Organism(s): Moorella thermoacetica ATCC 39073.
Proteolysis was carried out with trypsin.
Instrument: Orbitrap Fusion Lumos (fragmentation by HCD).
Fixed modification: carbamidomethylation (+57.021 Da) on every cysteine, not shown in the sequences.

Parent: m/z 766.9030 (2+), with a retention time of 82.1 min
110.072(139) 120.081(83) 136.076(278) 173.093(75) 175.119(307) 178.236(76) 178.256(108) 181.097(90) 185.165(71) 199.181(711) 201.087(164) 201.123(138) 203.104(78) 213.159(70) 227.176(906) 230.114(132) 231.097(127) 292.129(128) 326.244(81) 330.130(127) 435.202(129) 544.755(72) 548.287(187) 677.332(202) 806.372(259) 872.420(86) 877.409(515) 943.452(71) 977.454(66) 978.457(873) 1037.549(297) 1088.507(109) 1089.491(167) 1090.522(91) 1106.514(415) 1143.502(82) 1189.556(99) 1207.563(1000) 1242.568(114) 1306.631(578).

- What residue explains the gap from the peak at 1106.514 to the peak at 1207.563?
  Gap of 101.049 observed, consistent with residue mass 101.048 for threonine (T).

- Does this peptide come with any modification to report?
  No reportable modification.

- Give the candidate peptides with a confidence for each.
  ILVTQTAEEIMER (prob. 99%)

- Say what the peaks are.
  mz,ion
1207.563,y10
227.176,b2
978.457,y8
199.181,a2
1306.631,y11
877.409,y7
1106.514,y9
175.119,y1
806.372,y6
677.332,y5
548.287,y4
1089.491,y9-NH3
201.087,internal-AE
201.123,internal-VT
230.114,internal-TQ
435.202,y3
330.130,internal-AEE
1088.507,y9-H2O
1189.556,y10-H2O
326.244,b3
173.093,internal-TA
544.755,y9-H2O++
185.165,internal-LV-CO
213.159,internal-LV

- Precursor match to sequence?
  Theory gives m/z 766.9031; the error is then -0.1 ppm.